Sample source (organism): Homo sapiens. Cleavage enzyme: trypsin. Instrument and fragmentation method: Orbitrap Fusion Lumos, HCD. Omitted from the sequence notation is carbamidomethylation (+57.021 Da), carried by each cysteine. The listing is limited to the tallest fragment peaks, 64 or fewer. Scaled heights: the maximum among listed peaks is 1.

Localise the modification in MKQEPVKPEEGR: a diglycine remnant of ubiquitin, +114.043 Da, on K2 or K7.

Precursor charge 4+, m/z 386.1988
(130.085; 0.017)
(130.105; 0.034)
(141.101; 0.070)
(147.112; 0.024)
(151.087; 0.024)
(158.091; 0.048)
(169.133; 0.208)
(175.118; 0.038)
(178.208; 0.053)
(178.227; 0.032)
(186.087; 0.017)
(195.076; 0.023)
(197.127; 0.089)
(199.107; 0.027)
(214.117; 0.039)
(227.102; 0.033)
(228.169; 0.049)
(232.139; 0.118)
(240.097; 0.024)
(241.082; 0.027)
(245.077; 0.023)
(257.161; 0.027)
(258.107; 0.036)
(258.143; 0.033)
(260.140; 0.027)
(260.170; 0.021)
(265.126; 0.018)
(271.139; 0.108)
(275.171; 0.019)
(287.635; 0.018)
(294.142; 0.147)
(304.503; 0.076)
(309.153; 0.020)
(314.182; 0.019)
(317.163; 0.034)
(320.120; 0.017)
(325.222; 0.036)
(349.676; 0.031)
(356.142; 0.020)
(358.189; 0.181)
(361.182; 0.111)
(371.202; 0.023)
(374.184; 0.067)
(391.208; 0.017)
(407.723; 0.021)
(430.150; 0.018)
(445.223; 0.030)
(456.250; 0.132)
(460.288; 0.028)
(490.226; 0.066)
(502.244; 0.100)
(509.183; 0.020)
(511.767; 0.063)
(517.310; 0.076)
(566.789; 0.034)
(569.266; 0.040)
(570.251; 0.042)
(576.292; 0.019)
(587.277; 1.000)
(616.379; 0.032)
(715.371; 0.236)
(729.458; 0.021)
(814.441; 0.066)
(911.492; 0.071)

The assignment to K2 agrees with y6++ at 358.189, y8++ at 456.250 and y6 at 715.371, while the assignment to K7 does not. The site of modification is K2; the peptide is MK[GG]QEPVKPEEGR.

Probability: 99%
Ion assignments:
175.118: y1
232.139: y2
361.182: y3
490.226: y4
587.277: y5
294.142: y5++
715.371: y6
358.189: y6++
814.441: y7
407.723: y7++
911.492: y8
456.250: y8++
304.503: y8+++
374.184: b2
502.244: b3
158.091: y1-NH3
569.266: y5-H2O
570.251: y5-NH3
349.676: y6-NH3++
511.767: y9-H2O++
576.292: y10-NH3++
169.133: int. PV-CO
197.127: int. PV
199.107: int. EP-CO
227.102: int. EP
228.169: int. VK
240.097: int. QE-H2O
258.107: int. QE
325.222: int. PVK
356.142: int. PEE
371.202: int. K[GG]Q